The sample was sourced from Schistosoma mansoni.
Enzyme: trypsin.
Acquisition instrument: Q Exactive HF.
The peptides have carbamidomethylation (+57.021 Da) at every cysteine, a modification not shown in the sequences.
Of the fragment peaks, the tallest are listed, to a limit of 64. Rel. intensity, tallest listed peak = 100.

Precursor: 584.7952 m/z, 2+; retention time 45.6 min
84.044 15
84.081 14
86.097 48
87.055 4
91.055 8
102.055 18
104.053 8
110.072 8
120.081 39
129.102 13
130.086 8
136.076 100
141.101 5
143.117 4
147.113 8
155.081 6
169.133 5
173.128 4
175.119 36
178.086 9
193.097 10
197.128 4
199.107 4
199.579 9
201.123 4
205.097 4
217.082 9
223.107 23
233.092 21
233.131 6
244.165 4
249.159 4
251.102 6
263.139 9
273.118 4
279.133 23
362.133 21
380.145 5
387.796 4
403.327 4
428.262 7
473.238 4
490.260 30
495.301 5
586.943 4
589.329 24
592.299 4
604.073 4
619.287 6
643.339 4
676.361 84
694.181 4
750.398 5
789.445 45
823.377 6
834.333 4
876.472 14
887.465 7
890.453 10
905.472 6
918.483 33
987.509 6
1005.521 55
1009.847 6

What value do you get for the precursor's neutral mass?
Taking the proton mass 1.00728 off the m/z and then multiplying by 2 gives 1167.576 Da.

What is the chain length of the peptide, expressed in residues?
It has 10 residues.

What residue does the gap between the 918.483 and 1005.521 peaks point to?
The gap equals 87.038 and corresponds to serine (S), which has a residue mass of 87.032.

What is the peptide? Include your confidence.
{"YSELSVSLDR": "firm"}

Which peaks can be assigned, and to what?
136.076	Imm-Y
676.361	y6
1005.521	y9
86.097	Imm-L/I
789.445	y7
175.119	y1
918.483	y8
490.260	y4
589.329	y5
223.107	a2
362.133	b3-H2O
233.092	b2-H2O
102.055	Imm-E
84.044	Imm-E-H2O
217.082	int SE
251.102	b2
987.509	y9-H2O
380.145	b3
201.123	int LS
473.238	y4-NH3
173.128	int LS-CO
273.118	y2-NH3